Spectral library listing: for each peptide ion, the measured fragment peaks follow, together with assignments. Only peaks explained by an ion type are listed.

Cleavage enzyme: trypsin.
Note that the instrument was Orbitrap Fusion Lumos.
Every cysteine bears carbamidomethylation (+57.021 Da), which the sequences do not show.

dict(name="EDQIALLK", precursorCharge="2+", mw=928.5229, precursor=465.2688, mz=np.array([444.317, 355.124, 260.196, 147.113, 557.402, 227.066, 373.281, 130.086, 668.430, 101.071, 129.102, 244.092, 185.128, 298.212, 468.207, 102.055, 685.458, 157.133, 217.082, 539.244, 245.077, 242.186, 373.139, 313.185]), height=np.array([999, 839, 643, 487, 477, 363, 346, 296, 289, 251, 242, 226, 195, 171, 163, 133, 102, 89, 82, 80, 69, 61, 58, 56]), ion=["y(4)", "b(3)-H2O", "y(2)", "y(1)", "y(5)", "b(2)-H2O", "y(3)", "y(1)-NH3", "y(6)-NH3", "imm. Q", "y(1)-H2O", "DQ internal", "IA internal", "IAL internal", "b(4)-H2O", "a(1)", "y(6)", "IA-CO internal", "a(2)", "b(5)-H2O", "b(2)", "y(2)-H2O", "b(3)", "QIA internal"])
Confidence in the match: confident

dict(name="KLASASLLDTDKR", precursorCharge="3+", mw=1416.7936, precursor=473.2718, mz=np.array([634.314, 747.399, 303.213, 519.287, 671.405, 558.325, 947.515, 175.119, 860.479, 1176.618, 1105.584, 540.314, 653.400, 471.289, 1018.551, 143.597, 418.240, 1289.701, 616.303, 159.076, 643.414, 317.144, 617.292, 185.128, 157.133, 465.257, 254.149, 509.781, 201.122, 729.387, 224.174, 131.081, 173.128, 454.264, 272.159, 467.596, 730.378, 101.107, 225.159]), height=np.array([999, 781, 721, 385, 352, 273, 252, 195, 176, 142, 127, 113, 91, 91, 80, 74, 69, 69, 68, 64, 58, 58, 57, 55, 51, 45, 45, 45, 44, 40, 40, 38, 37, 36, 35, 34, 31, 29, 29]), ion=["y(5)", "y(6)", "y(2)", "y(4)", "b(7)", "b(6)", "y(8)", "y(1)", "y(7)", "y(11)", "y(10)", "b(6)-H2O", "b(7)-H2O", "b(5)", "y(9)", "y(2)-NH3++", "y(3)", "y(12)", "y(5)-H2O", "AS internal", "a(7)", "ASAS internal", "y(5)-NH3", "LA internal", "LA-CO internal", "y(8)-H2O++", "LAS-H2O internal", "y(9)++", "SL internal", "y(6)-H2O", "b(2)-H2O", "AS-CO internal", "SL-CO internal", "b(5)-NH3", "LAS internal", "precursor-NH3+++", "y(6)-NH3", "a(1)", "b(2)-NH3"])
Confidence in the match: confident

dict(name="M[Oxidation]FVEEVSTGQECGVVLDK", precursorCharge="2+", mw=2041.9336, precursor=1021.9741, mz=np.array([394.179, 267.116, 295.110, 1292.613, 474.291, 1104.534, 330.182, 262.139, 375.223, 790.412, 523.220, 1391.675, 1205.582, 358.162, 652.264, 630.382, 317.128, 231.114, 229.118, 147.113, 919.447, 376.172, 588.265, 1520.720, 459.226, 1649.764, 259.092, 129.101, 505.206, 366.186, 573.358, 201.123, 723.340, 751.339, 340.152, 1275.591, 244.129, 315.130, 1030.488]), height=np.array([999, 662, 652, 572, 340, 308, 279, 270, 267, 192, 157, 156, 155, 153, 128, 123, 110, 105, 100, 97, 88, 86, 85, 84, 79, 76, 75, 68, 65, 58, 51, 47, 43, 43, 43, 42, 40, 40, 38]), ion=["b(3)", "a(2)", "b(2)", "y(12)", "y(4)", "y(10)", "b(3)-CH4SO", "y(2)", "y(3)", "y(7)", "b(4)", "y(13)", "y(11)", "VEE internal", "b(5)", "y(6)", "CGV internal", "b(2)-CH4SO", "VE internal", "y(1)", "y(8)", "b(3)-H2O", "b(5)-CH4SO", "y(14)", "b(4)-CH4SO", "y(15)", "EE internal", "y(1)-H2O", "b(4)-H2O", "a(3)", "y(5)", "VE-CO internal", "a(6)", "b(6)", "VEE-H2O internal", "y(12)-NH3", "y(2)-H2O", "GQE internal", "y(9)-NH3"])
Confidence in the match: confident

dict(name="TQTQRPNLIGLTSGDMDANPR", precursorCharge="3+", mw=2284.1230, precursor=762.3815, mz=np.array([962.397, 875.364, 1063.442, 939.499, 1233.547, 2056.025, 457.251, 1109.601, 703.316, 911.506, 826.416, 230.113, 1024.584, 1052.584, 818.340, 1091.585, 272.171, 572.276, 921.481, 255.144, 615.318, 212.103, 555.309, 2039.017, 386.212, 1176.528, 171.076, 1215.539, 369.188, 143.118, 325.186, 597.311, 404.704, 260.087, 171.112, 161.092, 1092.574, 331.161, 361.131, 189.087, 1046.414, 526.795, 175.118, 1346.634]), height=np.array([999, 871, 820, 799, 639, 620, 605, 574, 490, 451, 384, 325, 317, 255, 254, 209, 206, 203, 187, 130, 123, 107, 102, 100, 95, 89, 72, 71, 62, 60, 60, 52, 49, 47, 46, 45, 41, 39, 39, 36, 35, 35, 35, 34]), ion=["y(9)", "y(8)", "y(10)", "b(8)", "y(12)", "y(19)", "y(4)", "b(10)", "y(6)", "a(8)", "b(7)", "b(2)", "a(9)", "b(9)", "y(7)", "b(10)-H2O", "y(2)", "y(5)", "b(8)-H2O", "y(2)-NH3", "b(5)", "b(2)-H2O", "b(10)++", "y(19)-NH3", "y(3)", "y(11)", "TS-H2O internal", "y(12)-H2O", "y(3)-NH3", "IG-CO internal", "PNL internal", "b(5)-H2O", "b(7)-H2O++", "SGD internal", "IG internal", "TS-CO internal", "b(10)-NH3", "b(3)", "TSGD internal", "TS internal", "y(10)-NH3", "b(9)++", "y(1)", "y(13)"])
Confidence in the match: confident

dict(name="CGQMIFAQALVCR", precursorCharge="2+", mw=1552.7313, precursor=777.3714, mz=np.array([964.501, 346.117, 1077.584, 817.434, 1208.626, 477.158, 746.396, 618.338, 329.091, 218.059, 101.071, 335.149, 434.217, 547.301, 318.122, 175.119, 133.043, 460.132, 449.163, 347.170, 562.244, 186.087, 260.108, 1336.678, 120.080, 317.127, 729.371, 590.244, 418.208, 947.467, 417.188, 328.106, 573.213, 373.190, 459.145, 190.064, 530.272, 200.102, 232.112, 384.226, 800.412, 1393.713, 271.140]), height=np.array([999, 647, 433, 366, 303, 173, 142, 119, 107, 100, 94, 82, 81, 64, 62, 58, 48, 35, 34, 30, 30, 28, 27, 27, 24, 23, 22, 21, 21, 20, 19, 18, 17, 16, 15, 14, 14, 13, 11, 11, 11, 10, 10]), ion=["y(8)", "b(3)", "y(9)", "y(7)", "y(10)", "b(4)", "y(6)", "y(5)", "b(3)-NH3", "b(2)", "imm. Q", "y(2)", "y(3)", "y(4)", "a(3)", "y(1)", "a(1)", "b(4)-NH3", "a(4)", "FAQ internal", "a(5)", "GQ internal", "QM internal", "y(11)", "imm. F", "GQM internal", "y(6)-NH3", "b(5)", "FAQA internal", "y(8)-NH3", "y(3)-NH3", "b(3)-H2O", "b(5)-NH3", "QMI internal", "b(4)-H2O", "a(2)", "y(4)-NH3", "AQ internal", "QM-CO internal", "AQAL internal", "y(7)-NH3", "y(12)", "AQA internal"])
Confidence in the match: confident